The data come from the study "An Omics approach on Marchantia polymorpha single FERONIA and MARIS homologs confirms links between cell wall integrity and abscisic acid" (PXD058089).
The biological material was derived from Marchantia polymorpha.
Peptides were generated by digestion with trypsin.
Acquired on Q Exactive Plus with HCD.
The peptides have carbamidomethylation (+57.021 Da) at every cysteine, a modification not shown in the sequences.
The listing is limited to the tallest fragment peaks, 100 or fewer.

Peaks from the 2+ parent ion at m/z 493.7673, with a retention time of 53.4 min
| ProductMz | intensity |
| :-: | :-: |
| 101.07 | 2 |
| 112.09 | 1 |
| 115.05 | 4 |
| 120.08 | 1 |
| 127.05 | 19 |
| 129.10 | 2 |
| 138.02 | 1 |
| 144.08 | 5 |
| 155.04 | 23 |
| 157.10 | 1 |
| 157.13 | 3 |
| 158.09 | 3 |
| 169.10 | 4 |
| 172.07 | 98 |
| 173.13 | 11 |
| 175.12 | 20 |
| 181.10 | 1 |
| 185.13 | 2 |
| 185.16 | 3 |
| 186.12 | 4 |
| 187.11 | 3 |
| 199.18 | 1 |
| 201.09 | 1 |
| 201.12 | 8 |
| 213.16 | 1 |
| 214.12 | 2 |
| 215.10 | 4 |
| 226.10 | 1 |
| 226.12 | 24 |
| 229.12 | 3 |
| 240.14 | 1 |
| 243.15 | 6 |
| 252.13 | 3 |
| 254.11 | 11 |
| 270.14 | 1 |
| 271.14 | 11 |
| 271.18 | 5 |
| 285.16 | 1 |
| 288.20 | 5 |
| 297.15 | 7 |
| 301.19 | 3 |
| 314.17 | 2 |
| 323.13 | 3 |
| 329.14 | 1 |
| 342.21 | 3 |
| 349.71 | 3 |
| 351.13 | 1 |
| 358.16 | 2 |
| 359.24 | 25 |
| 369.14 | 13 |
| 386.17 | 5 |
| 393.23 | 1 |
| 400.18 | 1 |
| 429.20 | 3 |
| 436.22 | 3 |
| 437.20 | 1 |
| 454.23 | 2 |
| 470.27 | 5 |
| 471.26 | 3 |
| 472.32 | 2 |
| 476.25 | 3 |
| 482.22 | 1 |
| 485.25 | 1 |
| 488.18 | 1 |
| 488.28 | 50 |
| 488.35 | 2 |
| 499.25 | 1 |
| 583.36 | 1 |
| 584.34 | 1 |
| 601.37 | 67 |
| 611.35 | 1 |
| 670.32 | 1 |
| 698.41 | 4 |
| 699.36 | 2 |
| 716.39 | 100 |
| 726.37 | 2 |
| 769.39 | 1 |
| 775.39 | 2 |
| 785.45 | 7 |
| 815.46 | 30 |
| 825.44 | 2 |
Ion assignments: y(1) at 175.12, y(2) at 288.20, y(3) at 359.24, y(4) at 488.28, y(5) at 601.37, y(5)++ at 301.19, y(6) at 716.39, y(7) at 815.46, b(2) at 172.07, b(3) at 271.14, b(4) at 386.17, b(5) at 499.25, y(1)-NH3 at 158.09, y(2)-NH3 at 271.18, y(3)-NH3 at 342.21, y(4)-H2O at 470.27, y(4)-NH3 at 471.26, y(5)-H2O at 583.36, y(5)-NH3 at 584.34, b(2)-NH3 at 155.04, b(3)-NH3 at 254.11, b(4)-NH3 at 369.14, b(5)-NH3 at 482.22, a(2) at 144.08, a(3) at 243.15, precursor-NH3++ at 485.25, internal AL-CO at 157.13, internal AL at 185.13, internal NV-CO at 186.12, internal VD-CO at 187.11, internal EA at 201.09, internal DI-CO at 201.12, internal NV at 214.12, internal VD at 215.10, internal DI at 229.12, internal IEA at 314.17, internal NVD at 329.14, internal DIE at 358.16, internal DIEA at 429.20, immonium R-NH3 at 112.09
Top hit: GNVDIEALR
Posterior probability: 99%
Modified residues: none | Molecular formula: C41H71N13O15 | Mass error: +0.8 ppm | Matched intensity: 80% | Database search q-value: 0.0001 | Protein match: Glycine cleavage system P protein (AXG93_1062s1130, A0A176W5Y8) | Residues whose order the peaks leave open: G1-N2